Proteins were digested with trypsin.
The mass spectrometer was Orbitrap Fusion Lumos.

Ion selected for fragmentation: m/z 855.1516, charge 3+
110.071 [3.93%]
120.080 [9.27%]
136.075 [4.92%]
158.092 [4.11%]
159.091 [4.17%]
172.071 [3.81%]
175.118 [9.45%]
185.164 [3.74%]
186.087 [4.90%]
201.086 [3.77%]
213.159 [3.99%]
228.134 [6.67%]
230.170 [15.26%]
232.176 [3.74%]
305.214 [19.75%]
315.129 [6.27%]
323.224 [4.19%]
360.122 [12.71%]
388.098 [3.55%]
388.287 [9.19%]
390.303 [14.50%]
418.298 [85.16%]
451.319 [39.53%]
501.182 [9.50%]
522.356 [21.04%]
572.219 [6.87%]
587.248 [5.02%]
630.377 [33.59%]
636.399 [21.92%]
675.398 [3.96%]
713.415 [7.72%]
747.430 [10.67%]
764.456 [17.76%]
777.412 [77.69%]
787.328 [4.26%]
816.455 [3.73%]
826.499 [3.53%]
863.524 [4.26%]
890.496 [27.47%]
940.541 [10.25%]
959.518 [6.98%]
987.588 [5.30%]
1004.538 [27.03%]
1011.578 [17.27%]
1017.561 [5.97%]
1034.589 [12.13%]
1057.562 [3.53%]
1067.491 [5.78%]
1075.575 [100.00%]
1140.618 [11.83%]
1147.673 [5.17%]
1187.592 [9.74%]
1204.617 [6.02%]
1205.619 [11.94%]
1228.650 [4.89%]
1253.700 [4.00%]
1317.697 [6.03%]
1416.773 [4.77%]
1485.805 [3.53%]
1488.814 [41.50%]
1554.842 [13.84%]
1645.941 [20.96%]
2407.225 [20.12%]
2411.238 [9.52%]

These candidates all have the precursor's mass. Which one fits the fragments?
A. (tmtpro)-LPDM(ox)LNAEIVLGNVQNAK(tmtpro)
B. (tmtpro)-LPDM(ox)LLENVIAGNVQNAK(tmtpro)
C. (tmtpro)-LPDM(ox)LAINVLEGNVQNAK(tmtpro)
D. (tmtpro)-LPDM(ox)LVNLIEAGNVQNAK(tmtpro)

Select A ((tmtpro)-LPDM(ox)LNAEIVLGNVQNAK(tmtpro)). Per candidate, the matched b and y ions number 16 for A, 10 for B, 10 for C and 10 for D.

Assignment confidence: very strong
Interpreted peaks:
- int NA-28, 158.092
- int GN, 172.071
- int IV-28, 185.164
- int NA, 186.087
- int AE, 201.086
- int IV, 213.159
- int LN, 228.134
- cleaved tag, 305.214
- int NAE, 315.129
- int PDM(ox), 360.122
- a1, 390.303
- b1, 418.298
- y1, 451.319
- y2, 522.356
- int PDM(ox)LN, 587.248
- b3, 630.377
- y3, 636.399
- b4-64, 713.415
- y4-17, 747.430
- y4, 764.456
- b4, 777.412
- b5-64, 826.499
- y5, 863.524
- b5, 890.496
- b6-64, 940.541
- b6, 1004.538
- b7-64, 1011.578
- y7-17, 1017.561
- y7, 1034.589
- b7-18, 1057.562
- b7, 1075.575
- b8-64, 1140.618
- y8, 1147.673
- b8-17, 1187.592
- b8, 1204.617
- b9-64, 1253.700
- b9, 1317.697
- b10, 1416.773